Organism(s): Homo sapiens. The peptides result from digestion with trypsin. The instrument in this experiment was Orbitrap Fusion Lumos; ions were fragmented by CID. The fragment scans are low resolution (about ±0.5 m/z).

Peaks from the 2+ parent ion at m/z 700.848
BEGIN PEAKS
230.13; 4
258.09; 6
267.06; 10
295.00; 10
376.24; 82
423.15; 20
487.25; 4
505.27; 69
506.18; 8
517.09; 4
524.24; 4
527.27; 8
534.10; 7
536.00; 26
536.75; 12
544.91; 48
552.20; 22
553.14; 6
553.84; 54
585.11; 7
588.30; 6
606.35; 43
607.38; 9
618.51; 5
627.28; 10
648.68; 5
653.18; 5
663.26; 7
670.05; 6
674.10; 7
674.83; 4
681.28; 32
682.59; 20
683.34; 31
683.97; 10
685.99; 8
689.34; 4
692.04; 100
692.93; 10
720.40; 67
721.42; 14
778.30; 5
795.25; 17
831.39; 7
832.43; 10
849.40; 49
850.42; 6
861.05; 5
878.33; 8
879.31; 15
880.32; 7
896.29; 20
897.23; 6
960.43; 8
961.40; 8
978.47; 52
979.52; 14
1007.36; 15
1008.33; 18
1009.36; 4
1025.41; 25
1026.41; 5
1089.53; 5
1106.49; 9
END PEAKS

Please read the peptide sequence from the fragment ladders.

In neutral form, the 2+ precursor at m/z 700.848 has a mass of 1399.681 Da.

y-ion series, C-terminus onward, starting at 19.018 (water plus a proton):
y1 376.24: +357.22 = K(+229.16)
y2 505.27: +129.03 = E
y3 606.35: +101.08 = T
y4 720.40: +114.05 = N
y5 849.40: +129.00 = E
y6 978.47: +129.07 = E
y7 1106.49: +128.02 = Q
From the last y ion to the intact peptide (MH+): 294.20 = maybe F + F, or F + M(+15.99), or M + Y, or M(+15.99) + M(+15.99); order not shown

Starting from a proton (1.007), the b series reads from the N-terminus:
b2 295.00: +293.99 = maybe F + F, or F + M(+15.99), or M + Y, or M(+15.99) + M(+15.99); order not shown
b3 423.15: +128.15 = Q
b4 552.20: +129.05 = E
b5 681.28: +129.08 = E
b6 795.25: +113.97 = N
b7 896.29: +101.04 = T
b8 1025.41: +129.12 = E
Gap between the last b ion and the whole peptide (MH+, less water): 357.27 = K(+229.16)

From these steps alone: [gap 293.99]QEENTEK(tmt).

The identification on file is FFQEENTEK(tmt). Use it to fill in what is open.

The gap of 293.99 is FF, calculated 294.137.
Its calculated mass is 1399.682 Da, and the precursor gives 1399.681.

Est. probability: 99%
Peak labels: 267.06 [a2] | 295.00 [b2] | 376.24 [y1] | 423.15 [b3] | 487.25 [y2-H2O] | 505.27 [y2] | 506.18 [y2 isotope] | 524.24 [a4] | 534.10 [b4-H2O] | 544.91 [y7-H2O++] | 552.20 [b4] | 553.14 [b4 isotope] | 553.84 [y7++] | 588.30 [y3-H2O] | 606.35 [y3] | 607.38 [y3 isotope] | 627.28 [y8++] | 663.26 [b5-H2O] | 681.28 [b5] | 692.04 [parent-H2O++] | 720.40 [y4] | 721.42 [y4 isotope] | 778.30 [b6-NH3] | 795.25 [b6] | 831.39 [y5-H2O] | 832.43 [y5-NH3] | 849.40 [y5] | 850.42 [y5 isotope] | 878.33 [b7-H2O] | 879.31 [b7-NH3] | 880.32 [b7-NH3 isotope] | 896.29 [b7] | 897.23 [b7 isotope] | 960.43 [y6-H2O] | 978.47 [y6] | 979.52 [y6 isotope] | 1007.36 [b8-H2O] | 1008.33 [b8-NH3] | 1009.36 [b8-NH3 isotope] | 1025.41 [b8] | 1026.41 [b8 isotope] | 1089.53 [y7-NH3] | 1106.49 [y7]